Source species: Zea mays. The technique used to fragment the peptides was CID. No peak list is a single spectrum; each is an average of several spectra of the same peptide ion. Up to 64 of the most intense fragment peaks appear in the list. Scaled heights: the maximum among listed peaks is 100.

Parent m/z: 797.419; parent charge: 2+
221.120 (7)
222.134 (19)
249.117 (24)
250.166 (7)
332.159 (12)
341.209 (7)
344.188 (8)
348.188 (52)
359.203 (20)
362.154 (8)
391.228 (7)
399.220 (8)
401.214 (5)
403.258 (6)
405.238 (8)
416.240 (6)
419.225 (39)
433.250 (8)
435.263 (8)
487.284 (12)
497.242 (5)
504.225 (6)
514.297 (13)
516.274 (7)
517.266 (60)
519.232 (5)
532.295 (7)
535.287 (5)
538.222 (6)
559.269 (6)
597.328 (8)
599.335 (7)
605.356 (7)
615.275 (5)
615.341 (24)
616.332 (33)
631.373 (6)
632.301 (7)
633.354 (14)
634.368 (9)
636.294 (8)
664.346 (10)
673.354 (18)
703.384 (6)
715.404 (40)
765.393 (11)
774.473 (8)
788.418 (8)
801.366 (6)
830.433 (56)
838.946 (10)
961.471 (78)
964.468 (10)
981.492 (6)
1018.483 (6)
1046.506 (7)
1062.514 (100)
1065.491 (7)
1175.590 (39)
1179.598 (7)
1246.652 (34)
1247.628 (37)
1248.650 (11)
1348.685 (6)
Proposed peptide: TFVALTMDVVSASPR [99%]
Modifications: none; Formula: C70H116N18O22S; Calculated mass: 1592.8232 Da; Bonds covered: 10 of 14
Peak identities: 1062.514 -> y10+, 961.471 -> y9+, 517.266 -> y5+, 830.433 -> y8+, 348.188 -> b3+, 715.404 -> y7+, 419.225 -> b4+, 1175.590 -> y11+, 1246.652 -> y12+, 616.332 -> y6+, 249.117 -> b2+, 615.341 -> b6-H2O+, 359.203 -> y3+, 673.354 -> y13++, 633.354 -> b6+, 514.297 -> b5-H2O+, 664.346 -> y13-H2O++, 634.368 -> b6+ isotope, 788.418 -> precursor-H2O++, 532.295 -> b5+, 605.356 -> a6+, 221.120 -> a2+, 391.228 -> a4+, 401.214 -> b4-H2O+